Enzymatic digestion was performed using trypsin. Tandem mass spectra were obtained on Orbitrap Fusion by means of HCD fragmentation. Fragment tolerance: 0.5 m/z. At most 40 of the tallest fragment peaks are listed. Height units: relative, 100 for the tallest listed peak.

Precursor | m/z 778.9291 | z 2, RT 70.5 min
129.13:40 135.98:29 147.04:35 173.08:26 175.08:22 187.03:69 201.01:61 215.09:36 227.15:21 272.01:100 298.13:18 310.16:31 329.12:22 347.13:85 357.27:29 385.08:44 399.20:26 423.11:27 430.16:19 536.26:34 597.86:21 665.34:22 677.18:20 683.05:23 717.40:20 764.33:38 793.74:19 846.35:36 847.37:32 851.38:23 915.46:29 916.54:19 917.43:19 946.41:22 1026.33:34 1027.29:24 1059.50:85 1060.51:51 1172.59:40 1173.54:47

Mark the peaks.
272.01 -> b3 | 1059.50 -> y10 | 201.01 -> b2 | 1060.51 -> y10 13C | 385.08 -> b4 | 1172.59 -> y11 | 129.13 -> y1-H2O | 846.35 -> y8 | 147.04 -> y1 | 357.27 -> a4 | 173.08 -> a2 | 717.40 -> y7 | 430.16 -> y4

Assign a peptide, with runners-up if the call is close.
AEALINVEASEAIVK
Assignment confidence: confident, 99%

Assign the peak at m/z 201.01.
m/z 201.01 is due to b2, that is, the first 2 residues (AE), charge 1+.

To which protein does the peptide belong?
ATP synthase F(1) complex subunit delta, mitochondrial (atp5f1d.L, Q66KY9), residues 145 to 159 (other genes whose proteins hold it: 2).

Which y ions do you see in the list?
y1, y4, y7, y8, y10 and y11.

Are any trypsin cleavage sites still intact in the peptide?
Missed cleavages: none.